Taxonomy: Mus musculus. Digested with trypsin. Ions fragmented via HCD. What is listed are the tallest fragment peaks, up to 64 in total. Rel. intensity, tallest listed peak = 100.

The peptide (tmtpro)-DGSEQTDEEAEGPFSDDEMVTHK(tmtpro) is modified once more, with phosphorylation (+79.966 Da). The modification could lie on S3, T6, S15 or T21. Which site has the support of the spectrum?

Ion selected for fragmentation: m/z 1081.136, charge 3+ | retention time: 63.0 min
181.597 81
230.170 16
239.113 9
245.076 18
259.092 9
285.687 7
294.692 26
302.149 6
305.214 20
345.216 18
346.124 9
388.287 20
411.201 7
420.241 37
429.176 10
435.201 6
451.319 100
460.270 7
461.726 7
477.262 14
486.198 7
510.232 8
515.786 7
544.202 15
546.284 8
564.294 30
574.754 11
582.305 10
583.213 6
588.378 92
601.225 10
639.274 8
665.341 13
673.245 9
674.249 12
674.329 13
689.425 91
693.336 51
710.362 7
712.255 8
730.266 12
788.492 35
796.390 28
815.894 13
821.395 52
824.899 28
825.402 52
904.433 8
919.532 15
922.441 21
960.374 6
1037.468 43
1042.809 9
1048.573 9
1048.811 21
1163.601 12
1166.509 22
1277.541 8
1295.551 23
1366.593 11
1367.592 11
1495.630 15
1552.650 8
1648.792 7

The site of modification is S15; the peptide is (tmtpro)-DGSEQTDEEAEGPFS(ph)DDEMVTHK(tmtpro). There is a fit between y3++ at 345.216, y3+ at 689.425 and y4+ at 788.492 and S15, and none between y3++ at 345.216, y3+ at 689.425 and y4+ at 788.492 and T21. The evidence from b7+ at 1037.468, b8+ at 1166.509 and b9+ at 1295.551 fits S15 and not T6. Placement on S15 fits b4+ at 693.336, b5+ at 821.395 and b7+ at 1037.468; placement on S3 does not.

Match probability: 99%
What each peak is:
| m/z | ion |
|---|---|
| 239.113 | internal TH |
| 245.076 | internal DE |
| 259.092 | internal EE |
| 294.692 | y2++ |
| 302.149 | internal GPF |
| 305.214 | cleaved tag |
| 345.216 | y3++ |
| 346.124 | internal TDE |
| 420.241 | b1+ |
| 451.319 | y1+ |
| 460.270 | y5++ |
| 477.262 | b2+ |
| 515.786 | y6-H2O++ |
| 546.284 | b3-H2O+ |
| 564.294 | b3+ |
| 582.305 | y7++ |
| 588.378 | y2+ |
| 665.341 | a4+ |
| 674.329 | y9-H3PO4++ |
| 689.425 | y3+ |
| 693.336 | b4+ |
| 788.492 | y4+ |
| 796.390 | y11-H3PO4++ |
| 821.395 | b5+ |
| 824.899 | y12-H3PO4++ |
| 825.402 | y12-H3PO4++ iso1 |
| 904.433 | b6-H2O+ |
| 919.532 | y5+ |
| 922.441 | b6+ |
| 1037.468 | b7+ |
| 1048.573 | y6+ |
| 1163.601 | y7+ |
| 1166.509 | b8+ |
| 1277.541 | b9-H2O+ |
| 1295.551 | b9+ |
| 1366.593 | b10+ |
| 1367.592 | b10+ iso1 |
| 1495.630 | b11+ |
| 1552.650 | b12+ |
| 1648.792 | y12-H3PO4+ |